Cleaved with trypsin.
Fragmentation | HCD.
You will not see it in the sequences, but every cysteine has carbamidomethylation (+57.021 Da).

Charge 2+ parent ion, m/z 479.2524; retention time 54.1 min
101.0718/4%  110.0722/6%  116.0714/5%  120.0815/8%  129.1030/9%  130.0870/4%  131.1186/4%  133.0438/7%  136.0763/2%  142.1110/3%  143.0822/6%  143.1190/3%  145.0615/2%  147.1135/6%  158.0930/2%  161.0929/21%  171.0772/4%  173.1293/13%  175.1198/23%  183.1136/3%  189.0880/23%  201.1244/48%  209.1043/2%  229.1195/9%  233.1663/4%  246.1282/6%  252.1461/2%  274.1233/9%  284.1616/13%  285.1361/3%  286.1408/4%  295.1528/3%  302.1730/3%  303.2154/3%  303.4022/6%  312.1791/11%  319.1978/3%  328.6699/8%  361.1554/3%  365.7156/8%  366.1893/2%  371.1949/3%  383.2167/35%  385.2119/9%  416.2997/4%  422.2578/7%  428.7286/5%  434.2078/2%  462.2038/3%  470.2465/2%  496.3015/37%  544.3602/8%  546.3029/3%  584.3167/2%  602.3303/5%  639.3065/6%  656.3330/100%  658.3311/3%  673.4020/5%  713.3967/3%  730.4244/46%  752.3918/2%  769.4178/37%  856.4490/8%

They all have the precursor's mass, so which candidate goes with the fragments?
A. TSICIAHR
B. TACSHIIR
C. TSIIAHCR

Answer: A (TSICIAHR). Counting the matched b and y ions gives 13 for A, 3 for B and 10 for C.

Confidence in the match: 99%
Ion assignments:
  656.3330 y5
  201.1244 internal-SI
  496.3015 y4
  769.4178 y6
  383.2167 y3
  175.1198 y1
  189.0880 b2
  161.0929 a2
  173.1293 internal-SI-CO
  284.1616 b3-H2O
  312.1791 y2
  274.1233 internal-IC
  385.2119 y6 2+
  328.6699 y5 2+
  856.4490 y7
  133.0438 imm. C(cam)
  110.0722 imm. H
  639.3065 y5-NH3
  246.1282 internal-IC-CO
  428.7286 y7 2+
  171.0772 b2-H2O
  462.2038 b4
  302.1730 b3
  295.1528 y2-NH3
  183.1136 internal-SI-H2O
  361.1554 internal-SIC
  366.1893 y3-NH3
  470.2465 p-H2O 2+
  158.0930 y1-NH3
  752.3918 y6-NH3
  209.1043 internal-AH
  434.2078 a4